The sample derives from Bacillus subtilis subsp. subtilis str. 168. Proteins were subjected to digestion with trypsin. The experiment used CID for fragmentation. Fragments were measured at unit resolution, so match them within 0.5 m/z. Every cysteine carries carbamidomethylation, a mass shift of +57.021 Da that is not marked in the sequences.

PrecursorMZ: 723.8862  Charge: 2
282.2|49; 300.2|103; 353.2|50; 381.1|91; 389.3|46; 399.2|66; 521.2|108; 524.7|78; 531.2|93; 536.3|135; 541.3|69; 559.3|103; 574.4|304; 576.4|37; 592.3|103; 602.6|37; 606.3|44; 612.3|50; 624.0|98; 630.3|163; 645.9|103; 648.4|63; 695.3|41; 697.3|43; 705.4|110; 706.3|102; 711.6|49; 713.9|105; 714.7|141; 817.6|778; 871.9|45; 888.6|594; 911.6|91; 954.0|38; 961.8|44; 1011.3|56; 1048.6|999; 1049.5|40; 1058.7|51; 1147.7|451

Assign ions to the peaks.
* 389.3 = y3 +LEK
* 536.3 = y4 +F
* 817.6 = y7 +PAL
* 888.6 = y8 +A
* 1048.6 = y9 +C
* 524.7 = y9^2
* 1147.7 = y10 +V
* 574.4 = y10^2
* 624.0 = y11^2 +V
* 300.2 = b3 +EAV
* 399.2 = b4 +V
* 559.3 = b5 +C
* 630.3 = b6 +A
* 911.6 = b9 +PAL
* 1058.7 = b10 +F
* 282.2 = b3-H2O
* 541.3 = b5-H2O
* 612.3 = b6-H2O
* 531.2 = a5
* 1049.5 = y9 M+1

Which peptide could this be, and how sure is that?
EAVVCAPALFLEK - 99%

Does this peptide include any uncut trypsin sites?
None were missed.

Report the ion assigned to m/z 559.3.
It is b5 at m/z 559.3: the first 5 residues (EAVVC), charge 1+.

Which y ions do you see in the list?
y3, y4, y7, y8, y9, y10 and y11.

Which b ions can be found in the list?
b3, b4, b5, b6, b9 and b10.